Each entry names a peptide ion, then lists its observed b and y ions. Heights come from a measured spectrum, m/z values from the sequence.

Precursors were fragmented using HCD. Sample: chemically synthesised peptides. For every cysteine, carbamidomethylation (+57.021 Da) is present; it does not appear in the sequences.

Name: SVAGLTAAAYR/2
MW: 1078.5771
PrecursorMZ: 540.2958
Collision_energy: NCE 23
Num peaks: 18
175.119 3 y1
187.108 47 b2
258.145 19 b3
315.166 13 b4
338.182 4 y2
383.216 3 y7 2+
409.219 7 y3
428.250 14 b5
447.246 23 y9 2+
480.257 21 y4
496.780 2 y10 2+
529.298 6 b6
551.294 30 y5
600.335 2 b7
652.341 76 y6
765.425 13 y7
822.447 44 y8
893.484 100 y9

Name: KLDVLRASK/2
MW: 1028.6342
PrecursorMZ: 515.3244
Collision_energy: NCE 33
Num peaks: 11
147.113 26 y1
242.186 10 b2
305.182 4 y3
357.213 7 b3
442.272 2 b8 2+
451.277 18 y8 2+
461.283 7 y4
574.367 15 y5
673.436 28 y6
788.462 100 y7
901.547 81 y8

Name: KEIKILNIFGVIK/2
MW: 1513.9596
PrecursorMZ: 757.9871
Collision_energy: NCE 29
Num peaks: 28
147.113 76 y1
258.145 27 b2
260.197 78 y2
359.265 6 y3
371.229 78 b3
416.287 24 y4
499.324 59 b4
563.355 33 y5
572.876 19 y10 2+
578.858 17 b10 2+
612.408 49 b5
628.392 46 b11 2+
629.418 52 y11 2+
676.439 22 y6
684.934 41 b12 2+
693.940 49 y12 2+
725.492 22 b6
790.482 46 y7
903.566 97 y8
952.619 13 b8
1016.650 100 y9
1099.687 17 b9
1144.745 70 y10
1156.709 13 b10
1255.777 59 b11
1257.829 57 y11
1368.861 16 b12
1386.872 19 y12

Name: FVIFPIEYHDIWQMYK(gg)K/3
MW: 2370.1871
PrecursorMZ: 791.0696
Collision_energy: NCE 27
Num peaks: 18
147.113 3 y1
247.144 55 b2
360.228 28 b3
389.251 8 y2
552.314 8 y3
683.354 7 y4
763.366 4 y10 2+
811.413 5 y5
827.888 6 y11 2+
884.430 7 y12 2+
932.956 100 y13 2+
997.492 9 y6
1006.490 59 y14 2+
1063.032 54 y15 2+
1110.576 5 y7
1225.603 8 y8
1362.662 5 y9
1525.726 4 y10

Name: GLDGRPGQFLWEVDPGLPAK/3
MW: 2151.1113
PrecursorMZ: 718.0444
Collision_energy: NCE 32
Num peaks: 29
147.113 10 y1
171.113 6 b2
218.150 5 y2
286.140 2 b3
291.684 6 y6 2+
315.203 63 y3
391.201 4 b8 2+
428.287 4 y4
464.735 13 b9 2+
485.308 3 y5
499.262 13 b5
521.277 11 b10 2+
556.293 1 y10 2+
582.361 100 y6
614.317 11 b11 2+
653.337 1 b7
678.838 9 b12 2+
697.388 18 y7
781.395 15 b8
796.456 22 y8
925.499 22 y9
928.464 30 b9
933.997 2 y17 2+
991.510 5 y18 2+
1041.548 36 b10
1111.578 20 y10
1227.627 7 b11
1356.670 4 b12
1570.765 1 b14

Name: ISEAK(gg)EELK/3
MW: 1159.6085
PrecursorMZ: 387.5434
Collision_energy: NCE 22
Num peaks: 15
147.113 11 y1
201.123 13 b2
260.197 16 y2
322.174 1 b5 2+
330.166 1 b3
380.714 4 y5 2+
389.239 6 y3
401.203 2 b4
416.232 18 y6 2+
480.753 10 y7 2+
518.282 18 y4
524.269 100 y8 2+
760.420 9 y5
831.457 22 y6
901.426 4 b7

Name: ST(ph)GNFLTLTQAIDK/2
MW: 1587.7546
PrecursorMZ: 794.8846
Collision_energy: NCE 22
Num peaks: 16
147.113 10 y1
262.140 26 y2
375.224 15 y3
440.118 18 b4
446.261 15 y4
574.320 14 y5
587.186 16 b5
675.367 44 y6
700.270 20 b6
788.451 40 y7
889.499 100 y8
1002.583 54 y9
1149.651 20 y10
1263.694 7 y11
1320.716 9 y12
1327.629 8 b12

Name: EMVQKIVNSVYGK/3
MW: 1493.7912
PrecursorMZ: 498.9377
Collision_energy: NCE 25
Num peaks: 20
147.113 6 y1
204.134 11 y2
261.090 12 b2
277.153 3 y5 2+
334.174 5 y6 2+
367.198 45 y3
383.708 4 y7 2+
440.250 1 y8 2+
466.266 18 y4
504.298 65 y9 2+
553.298 45 y5
568.327 46 y10 2+
616.312 3 b5
617.861 100 y11 2+
667.341 93 y6
683.382 12 y12 2+
729.396 6 b6
766.409 29 y7
879.493 15 y8
1007.588 7 y9

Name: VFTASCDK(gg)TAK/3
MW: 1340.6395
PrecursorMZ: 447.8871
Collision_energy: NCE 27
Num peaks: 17
147.113 57 y1
218.150 41 y2
247.144 100 b2
281.171 4 y4 2+
319.198 59 y3
338.685 3 y5 2+
348.192 15 b3
418.700 16 y6 2+
462.216 45 y7 2+
497.735 23 y8 2+
548.259 34 y9 2+
561.336 51 y4
621.793 5 y10 2+
676.362 69 y5
836.393 40 y6
923.425 94 y7
994.462 29 y8

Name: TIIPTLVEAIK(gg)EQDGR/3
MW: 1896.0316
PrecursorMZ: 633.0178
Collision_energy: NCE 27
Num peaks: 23
175.119 2 y1
215.139 52 b2
232.140 8 y2
328.223 10 b3
347.167 3 y3
423.707 3 y6 2+
475.226 4 y4
480.249 2 y7 2+
515.767 2 y8 2+
580.289 1 y9 2+
604.269 10 y5
629.823 3 y10 2+
686.365 3 y11 2+
736.889 5 y12 2+
785.415 100 y13 2+
833.457 4 b14 2+
841.957 48 y14 2+
846.406 12 y6
959.490 6 y7
1030.528 9 y8
1159.570 11 y9
1258.639 5 y10
1371.723 2 y11

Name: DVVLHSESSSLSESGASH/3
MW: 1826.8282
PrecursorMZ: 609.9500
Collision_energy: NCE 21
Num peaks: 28
156.077 24 y1
215.103 10 b2
243.109 8 y2
294.125 3 y6 2+
314.146 2 y3
337.641 15 y7 2+
371.167 27 y4
394.183 12 y8 2+
434.214 4 b8 2+
437.699 5 y9 2+
458.199 46 y5
477.730 3 b9 2+
481.215 2 y10 2+
521.246 10 b10 2+
577.788 14 b11 2+
587.242 35 y6
621.304 21 b12 2+
674.274 100 y7
729.341 8 b14 2+
757.840 3 y15 2+
780.389 5 b7
787.358 14 y8
807.374 20 y16 2+
867.421 6 b8
874.390 6 y9
954.453 7 b9
1041.485 20 b10
1154.569 9 b11

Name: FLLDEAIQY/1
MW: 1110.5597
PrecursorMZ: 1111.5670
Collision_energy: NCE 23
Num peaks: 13
261.160 2 b2
310.140 8 y2
374.244 2 b3
423.224 4 y3
489.271 8 b4
494.261 3 y4
618.313 14 b5
623.304 4 y5
689.350 100 b6
738.330 4 y6
802.435 90 b7
851.415 6 y7
930.493 55 b8

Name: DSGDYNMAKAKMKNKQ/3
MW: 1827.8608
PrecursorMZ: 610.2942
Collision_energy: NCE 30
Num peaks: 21
147.076 43 y1
203.066 66 b2
260.088 6 b3
275.171 5 y2
375.115 11 b4
389.214 5 y3
424.245 4 y7 2+
517.309 4 y4
523.811 7 y9 2+
589.331 8 y10 2+
646.352 32 y11 2+
648.350 7 y5
652.221 4 b6
727.884 48 y12 2+
776.445 6 y6
785.397 25 y13 2+
813.908 100 y14 2+
841.903 6 b15 2+
847.482 5 y7
857.424 9 y15 2+
975.577 4 y8